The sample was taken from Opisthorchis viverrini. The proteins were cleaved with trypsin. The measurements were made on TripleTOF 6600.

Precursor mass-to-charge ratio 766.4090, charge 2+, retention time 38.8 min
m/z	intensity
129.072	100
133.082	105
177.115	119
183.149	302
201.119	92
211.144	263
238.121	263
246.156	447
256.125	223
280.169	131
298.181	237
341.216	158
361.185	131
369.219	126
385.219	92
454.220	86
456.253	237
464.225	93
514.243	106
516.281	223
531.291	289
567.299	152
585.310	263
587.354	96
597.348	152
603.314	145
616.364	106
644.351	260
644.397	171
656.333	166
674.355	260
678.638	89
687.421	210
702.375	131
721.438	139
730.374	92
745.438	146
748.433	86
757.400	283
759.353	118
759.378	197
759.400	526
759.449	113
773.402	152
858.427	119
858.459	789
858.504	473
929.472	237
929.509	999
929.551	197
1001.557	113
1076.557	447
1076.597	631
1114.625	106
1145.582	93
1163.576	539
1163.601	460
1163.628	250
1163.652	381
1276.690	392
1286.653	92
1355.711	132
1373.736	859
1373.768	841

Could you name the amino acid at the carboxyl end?
Arginine (R)

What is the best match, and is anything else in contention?
* ASPLSFAVDIIGDAR - 0.99

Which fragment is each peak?
929.51  y9
1373.74  y13
858.46  y8
759.40  y7
1163.60  y11
246.16  y2
1076.56  y10
1276.69  y12
183.15  internal PL-CO
531.29  y5
757.40  precursor-H2O++
211.14  internal PL
238.12  b3-H2O
585.31  b6-H2O
644.35  y6
674.36  b7
298.18  internal SPL
456.25  b5
256.13  b3
516.28  internal PLSFA
656.33  b7-H2O
341.22  a4
773.40  b8
603.31  b6
1355.71  y13-H2O
280.17  internal SPL-H2O
361.19  y3
369.22  b4
1001.56  b10
514.24  y5-NH3
1114.63  b11
1145.58  y11-H2O
1286.65  b13